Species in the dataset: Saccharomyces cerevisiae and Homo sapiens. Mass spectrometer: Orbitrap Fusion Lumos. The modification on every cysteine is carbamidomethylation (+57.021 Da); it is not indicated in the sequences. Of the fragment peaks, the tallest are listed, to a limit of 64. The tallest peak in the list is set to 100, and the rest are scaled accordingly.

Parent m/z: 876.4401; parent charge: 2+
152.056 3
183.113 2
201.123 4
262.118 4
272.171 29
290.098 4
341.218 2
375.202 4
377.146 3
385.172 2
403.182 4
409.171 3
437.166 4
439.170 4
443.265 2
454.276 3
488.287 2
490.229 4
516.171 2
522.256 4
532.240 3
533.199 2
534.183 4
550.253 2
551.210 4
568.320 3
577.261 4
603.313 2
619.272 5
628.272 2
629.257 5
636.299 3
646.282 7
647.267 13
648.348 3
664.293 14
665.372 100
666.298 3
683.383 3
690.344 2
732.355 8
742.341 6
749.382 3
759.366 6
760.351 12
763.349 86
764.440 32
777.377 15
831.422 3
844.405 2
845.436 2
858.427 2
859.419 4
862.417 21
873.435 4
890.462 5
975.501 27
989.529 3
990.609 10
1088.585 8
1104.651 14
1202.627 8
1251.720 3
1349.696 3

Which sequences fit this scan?
ISSDFNLLVPNLS[Phospho]PR
Reliability: confident, 99%
Not ruled out: -

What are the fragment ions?
- 183.113: b2-H2O
- 201.123: b2
- 262.118: FN internal
- 272.171: y2
- 290.098: SSD internal
- 341.218: NLL internal
- 375.202: FNL internal
- 377.146: DFN internal
- 385.172: b4-H2O
- 403.182: b4
- 437.166: SSDF internal
- 439.170: y3
- 454.276: y4-H3PO4
- 488.287: FNLL internal
- 490.229: DFNL internal
- 522.256: a5
- 532.240: b5-H2O
- 550.253: b5
- 568.320: y5-H3PO4
- 636.299: a6
- 646.282: b6-H2O
- 647.267: b6-NH3
- 664.293: b6
- 665.372: y6-H3PO4
- 666.298: y5
- 749.382: a7
- 759.366: b7-H2O
- 760.351: b7-NH3
- 763.349: y6
- 764.440: y7-H3PO4
- 777.377: b7
- 844.405: y7-H2O
- 862.417: y7
- 873.435: b8-NH3
- 890.462: b8
- 975.501: y8
- 989.529: b9
- 990.609: y9-H3PO4
- 1088.585: y9
- 1104.651: y10-H3PO4
- 1202.627: y10
- 1251.720: y11-H3PO4
- 1349.696: y11

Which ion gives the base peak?
The peak at m/z 665.372 is assigned to y6-H3PO4, which represents the last 6 residues (PNLSPR), charge 1+ after loss of phosphoric acid.